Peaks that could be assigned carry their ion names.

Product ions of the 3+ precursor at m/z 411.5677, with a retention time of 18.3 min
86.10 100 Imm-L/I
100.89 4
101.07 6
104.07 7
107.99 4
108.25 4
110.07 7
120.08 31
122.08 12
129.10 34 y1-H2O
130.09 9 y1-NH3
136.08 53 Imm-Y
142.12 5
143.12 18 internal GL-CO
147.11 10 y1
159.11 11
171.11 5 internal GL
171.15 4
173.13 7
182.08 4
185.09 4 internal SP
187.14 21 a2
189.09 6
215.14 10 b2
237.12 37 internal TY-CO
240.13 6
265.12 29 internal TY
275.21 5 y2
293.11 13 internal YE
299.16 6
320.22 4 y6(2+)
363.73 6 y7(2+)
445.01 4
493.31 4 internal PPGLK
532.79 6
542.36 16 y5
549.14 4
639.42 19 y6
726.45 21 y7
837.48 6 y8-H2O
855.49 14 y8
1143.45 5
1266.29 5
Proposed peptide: ITYESPPGLKK
Chance of being right: 99%
Next best: none in contention
PTMs: none
Calculated monoisotopic mass: 1231.6812 Da
Bond coverage: 7 of 10
Protein's organism: Homo sapiens
Neutral mass: 1231.681 Da
Residues whose order the peaks leave open: I1-T2, P7-L9

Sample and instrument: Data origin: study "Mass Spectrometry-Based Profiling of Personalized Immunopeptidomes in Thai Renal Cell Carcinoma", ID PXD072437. The sample is from Homo sapiens. Immunopeptidomes of renal cell carcinoma tumours from 13 patients were profiled to find tumour-specific HLA class I ligands and neoantigens. Patient exome sequencing gave personalised protein databases. Peptides were identified by database search and de novo sequencing, and each tumour's peptides were fractionated and run as a fraction series. Sample details: material: kidney tumour tissue; clinical group: renal cell carcinoma; extract: HLA class I immunopeptides (W6/32 immunoprecipitation); fraction: 11. These are peptides measured without any protease digest. The peptides were measured on Q Exactive HF.